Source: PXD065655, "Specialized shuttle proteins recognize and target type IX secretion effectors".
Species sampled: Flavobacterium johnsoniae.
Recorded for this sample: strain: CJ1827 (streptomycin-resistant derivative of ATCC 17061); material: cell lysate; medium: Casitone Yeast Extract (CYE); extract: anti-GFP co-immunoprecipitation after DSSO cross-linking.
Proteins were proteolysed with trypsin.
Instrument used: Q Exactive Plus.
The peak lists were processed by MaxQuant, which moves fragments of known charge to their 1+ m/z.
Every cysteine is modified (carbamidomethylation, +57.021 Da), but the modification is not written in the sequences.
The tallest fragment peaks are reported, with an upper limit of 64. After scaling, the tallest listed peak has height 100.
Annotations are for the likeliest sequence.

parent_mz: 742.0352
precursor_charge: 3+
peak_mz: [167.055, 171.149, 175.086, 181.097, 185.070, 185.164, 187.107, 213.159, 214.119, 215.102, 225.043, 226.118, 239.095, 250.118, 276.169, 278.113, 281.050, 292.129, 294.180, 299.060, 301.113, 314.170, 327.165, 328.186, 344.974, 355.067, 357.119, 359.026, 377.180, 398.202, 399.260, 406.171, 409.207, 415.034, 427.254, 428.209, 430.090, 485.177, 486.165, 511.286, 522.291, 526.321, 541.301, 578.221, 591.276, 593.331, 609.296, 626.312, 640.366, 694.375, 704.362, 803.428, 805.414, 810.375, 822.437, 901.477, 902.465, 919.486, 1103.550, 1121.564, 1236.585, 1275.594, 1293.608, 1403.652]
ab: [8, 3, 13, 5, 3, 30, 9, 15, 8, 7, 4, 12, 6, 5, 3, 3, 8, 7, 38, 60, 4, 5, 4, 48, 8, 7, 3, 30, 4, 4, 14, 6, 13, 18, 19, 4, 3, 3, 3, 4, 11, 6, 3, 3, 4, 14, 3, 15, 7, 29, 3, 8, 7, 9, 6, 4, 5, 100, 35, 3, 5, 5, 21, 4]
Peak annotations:
y8: 919.486
b3: 328.186
y2: 294.180
a2: 185.164
y6: 694.375
y11: 1293.608
b4: 427.254
b2: 213.159
int PQTAID: 626.312
a4: 399.260
y5: 593.331
y3: 409.207
int PQ: 226.118
y4: 522.291
int DV-CO: 187.107
b7: 803.428
int VN: 214.119
int DV: 215.102
y7-NH3: 805.414
int YQ: 292.129
b6: 640.366
b5: 526.321
y7: 822.437
int NYQ: 406.171
y8-NH3: 902.465
int NY-CO: 250.118
y10: 1236.585
y11-H2O: 1275.594
int DVV: 314.170
int VNY: 377.180
int PQTA: 398.202
int PQTAI: 511.286
int PQT: 327.165
y8-H2O: 901.477
int QGD: 301.113
y12-H2O: 1403.652
int NY: 278.113
y9: 1121.564
y2-H2O: 276.169
Best hit: VLDVVNYQGDW(ox)PQTAIDFK - 0.90
Molecular formula: C102H150N24O32
Calculated monoisotopic mass: 2223.0848 Da
Intensity explained: 67%
Bonds covered: 16 of 18
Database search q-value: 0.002
Precursor neutral mass: 2223.084 Da